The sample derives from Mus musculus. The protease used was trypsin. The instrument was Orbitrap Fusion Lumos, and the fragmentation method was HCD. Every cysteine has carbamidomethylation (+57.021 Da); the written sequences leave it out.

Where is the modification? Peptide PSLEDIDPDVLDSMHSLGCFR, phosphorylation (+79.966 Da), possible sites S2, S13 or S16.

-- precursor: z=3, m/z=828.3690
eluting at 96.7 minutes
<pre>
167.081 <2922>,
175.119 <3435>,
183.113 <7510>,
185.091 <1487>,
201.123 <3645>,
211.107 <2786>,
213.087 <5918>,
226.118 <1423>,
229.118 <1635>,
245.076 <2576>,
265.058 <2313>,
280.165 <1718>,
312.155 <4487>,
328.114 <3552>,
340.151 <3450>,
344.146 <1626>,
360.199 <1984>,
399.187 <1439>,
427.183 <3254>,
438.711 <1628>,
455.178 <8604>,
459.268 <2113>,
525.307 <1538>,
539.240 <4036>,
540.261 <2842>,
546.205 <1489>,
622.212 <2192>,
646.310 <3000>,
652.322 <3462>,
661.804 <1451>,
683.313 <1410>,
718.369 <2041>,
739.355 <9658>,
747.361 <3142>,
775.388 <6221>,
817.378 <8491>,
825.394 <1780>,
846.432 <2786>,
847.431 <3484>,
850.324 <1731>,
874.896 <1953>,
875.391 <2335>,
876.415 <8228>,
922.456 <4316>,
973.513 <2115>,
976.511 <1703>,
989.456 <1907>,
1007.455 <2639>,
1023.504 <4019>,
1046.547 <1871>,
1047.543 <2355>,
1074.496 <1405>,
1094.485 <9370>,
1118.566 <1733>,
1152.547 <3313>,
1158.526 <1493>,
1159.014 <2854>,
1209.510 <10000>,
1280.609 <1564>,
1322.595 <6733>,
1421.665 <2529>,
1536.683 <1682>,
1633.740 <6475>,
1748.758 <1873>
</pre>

The answer is S2, corresponding to PS(ph)LEDIDPDVLDSMHSLGCFR. A modification at S2 accounts for y14++ at 817.378, y9 at 1094.485 and y10 at 1209.510, whereas one at S13 does not. Placement on S2 fits y6 at 739.355, y9 at 1094.485 and y10 at 1209.510; placement on S16 does not.

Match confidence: 90%
Fragment annotation:
mz,ion
175.12,y1
539.24,y4
652.32,y5
739.36,y6
876.42,y7
438.71,y7++
1007.46,y8
1094.49,y9
1209.51,y10
1322.60,y11
661.80,y11++
1421.67,y12
1536.68,y13
1633.74,y14
817.38,y14++
1748.76,y15
874.90,y15++
265.06,b2
622.21,b5
850.32,b7
989.46,y8-H2O
167.08,b2-H3PO4
280.17,b3-H3PO4
183.11,int(SL-H2O)
185.09,int(DP-CO)
201.12,int(SL)
213.09,int(DP)
229.12,int(DI)
245.08,int(ED)
312.16,int(PDV)
328.11,int(DPD)
344.15,int(DID)
427.18,int(DPDV)
875.39,y15++ isotope